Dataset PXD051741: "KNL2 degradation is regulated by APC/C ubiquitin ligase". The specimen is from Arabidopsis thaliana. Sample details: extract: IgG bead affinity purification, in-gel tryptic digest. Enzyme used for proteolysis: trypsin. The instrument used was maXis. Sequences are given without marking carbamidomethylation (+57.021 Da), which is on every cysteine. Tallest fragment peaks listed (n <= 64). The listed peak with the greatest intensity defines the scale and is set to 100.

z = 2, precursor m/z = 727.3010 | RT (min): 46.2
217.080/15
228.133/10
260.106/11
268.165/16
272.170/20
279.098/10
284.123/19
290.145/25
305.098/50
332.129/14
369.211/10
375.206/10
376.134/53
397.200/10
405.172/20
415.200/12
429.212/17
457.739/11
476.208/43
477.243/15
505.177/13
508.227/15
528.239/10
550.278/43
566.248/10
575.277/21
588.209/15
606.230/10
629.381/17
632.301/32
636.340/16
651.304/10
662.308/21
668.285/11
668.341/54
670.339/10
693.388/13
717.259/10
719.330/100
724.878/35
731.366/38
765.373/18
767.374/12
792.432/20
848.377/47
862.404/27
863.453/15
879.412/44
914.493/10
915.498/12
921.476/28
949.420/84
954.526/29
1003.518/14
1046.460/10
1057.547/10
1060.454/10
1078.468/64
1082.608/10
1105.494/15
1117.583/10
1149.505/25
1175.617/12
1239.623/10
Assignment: (ac)-MMAETEGSVADDR 99%
Molecular formula: C56H92N16O25S2; Calculated monoisotopic mass: 1452.5861 Da; Mass error: +0.9 ppm; Bonds covered: 10 of 12; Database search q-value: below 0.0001; Observed mass: 1452.587 Da
Fragment matches: 290.145 y2 | 305.098 b2 | 332.129 internal-MAE | 376.134 b3 | 405.172 y3 | 476.208 y4 | 505.177 b4 | 566.248 y11-H2O^2+ | 575.277 y5 | 588.209 b5-H2O | 606.230 b5 | 662.308 y6 | 717.259 b6-H2O | 719.330 y7 | 848.377 y8 | 949.420 y9 | 1060.454 y10-H2O | 1078.468 y10 | 1149.505 y11